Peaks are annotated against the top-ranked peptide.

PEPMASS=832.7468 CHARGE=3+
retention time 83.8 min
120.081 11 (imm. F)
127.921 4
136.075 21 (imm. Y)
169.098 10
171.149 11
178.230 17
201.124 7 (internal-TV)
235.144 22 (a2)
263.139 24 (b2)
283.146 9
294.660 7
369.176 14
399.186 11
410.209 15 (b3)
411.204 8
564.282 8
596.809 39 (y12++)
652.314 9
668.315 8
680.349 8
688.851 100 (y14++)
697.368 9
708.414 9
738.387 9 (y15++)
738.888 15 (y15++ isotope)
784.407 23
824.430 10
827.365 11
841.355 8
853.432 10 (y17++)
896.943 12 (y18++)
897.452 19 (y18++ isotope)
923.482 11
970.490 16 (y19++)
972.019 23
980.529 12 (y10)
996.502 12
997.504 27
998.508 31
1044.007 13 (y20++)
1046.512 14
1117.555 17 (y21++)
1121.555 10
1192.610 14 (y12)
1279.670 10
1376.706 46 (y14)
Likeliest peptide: VYFFFSETVPSPDGGPGHVTISR (prob. 90%)
Modifications: none
Mass error: +2.6 ppm
Matched intensity: 56%
Bonds covered: 9 of 22
Organism: Mus musculus
Precursor neutral mass: 2495.219 Da
Residues whose order the peaks leave open: V1-Y2, E7-T8, P10-S11, P12-D13, G14-R23

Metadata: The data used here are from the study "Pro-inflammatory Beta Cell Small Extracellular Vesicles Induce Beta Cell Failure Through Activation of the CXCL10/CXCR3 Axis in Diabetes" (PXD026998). The sample was prepared from Mus musculus. Sample details: strain: MIN6; material: small extracellular vesicles from beta cells. Protease: trypsin. Tandem mass spectra were obtained on Orbitrap Fusion Lumos by means of HCD fragmentation.